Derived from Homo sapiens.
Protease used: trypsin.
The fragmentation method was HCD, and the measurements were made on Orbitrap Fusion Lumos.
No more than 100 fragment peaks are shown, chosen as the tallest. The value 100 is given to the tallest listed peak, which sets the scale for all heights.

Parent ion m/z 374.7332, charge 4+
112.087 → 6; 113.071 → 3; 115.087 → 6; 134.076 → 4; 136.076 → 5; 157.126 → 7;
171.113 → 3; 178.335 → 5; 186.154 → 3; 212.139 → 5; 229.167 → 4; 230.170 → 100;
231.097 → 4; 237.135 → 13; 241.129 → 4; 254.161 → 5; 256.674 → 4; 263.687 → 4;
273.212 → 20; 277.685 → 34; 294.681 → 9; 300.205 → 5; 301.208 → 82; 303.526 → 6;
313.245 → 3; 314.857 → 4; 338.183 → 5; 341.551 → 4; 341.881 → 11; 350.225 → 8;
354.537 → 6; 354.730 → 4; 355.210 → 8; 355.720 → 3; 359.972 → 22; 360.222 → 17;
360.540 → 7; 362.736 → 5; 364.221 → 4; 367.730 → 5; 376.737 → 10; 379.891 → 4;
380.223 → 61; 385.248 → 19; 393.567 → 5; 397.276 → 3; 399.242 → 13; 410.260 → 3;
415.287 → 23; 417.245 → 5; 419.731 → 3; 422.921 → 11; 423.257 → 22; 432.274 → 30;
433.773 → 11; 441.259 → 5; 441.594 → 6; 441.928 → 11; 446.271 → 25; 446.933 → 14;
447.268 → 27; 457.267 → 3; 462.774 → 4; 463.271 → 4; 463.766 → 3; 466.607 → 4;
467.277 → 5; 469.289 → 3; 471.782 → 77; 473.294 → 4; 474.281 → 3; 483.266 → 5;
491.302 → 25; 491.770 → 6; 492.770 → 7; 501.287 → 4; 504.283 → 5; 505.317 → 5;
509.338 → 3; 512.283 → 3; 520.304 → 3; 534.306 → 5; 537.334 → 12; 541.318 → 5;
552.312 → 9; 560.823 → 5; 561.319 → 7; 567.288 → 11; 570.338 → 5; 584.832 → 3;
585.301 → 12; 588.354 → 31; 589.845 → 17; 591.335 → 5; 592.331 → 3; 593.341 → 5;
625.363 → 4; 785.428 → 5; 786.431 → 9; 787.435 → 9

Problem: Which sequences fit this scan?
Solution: [TMT6plex]-APRPTRPDK[TMT6plex]
P(correct): 99%

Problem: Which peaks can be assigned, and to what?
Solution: {"491.302": "y2", "588.354": "y3", "294.681": "y3^2", "423.257": "y5^2", "471.782": "y6^2", "314.857": "y6^3", "399.242": "y8^3", "301.208": "b1", "277.685": "b3^2", "376.737": "b5^2", "303.526": "b6^3", "560.823": "b8^2", "473.294": "y2-18", "474.281": "y2-17", "570.338": "y3-18", "364.221": "y4-17^2", "462.774": "y6-18^2", "463.271": "y6-17^2", "541.318": "y7-17^2", "589.845": "y8-17^2", "537.334": "b3-17", "367.730": "b5-18^2", "446.271": "b6-17^2", "552.312": "b8-17^2", "273.212": "a1", "355.210": "internal-RPT", "567.288": "internal-PTRPD", "112.087": "imm. R-17", "230.170": "cleaved tag"}

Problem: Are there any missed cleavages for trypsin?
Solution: None were missed.

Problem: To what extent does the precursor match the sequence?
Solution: The error is 0.0 ppm relative to the theoretical m/z of 374.7332.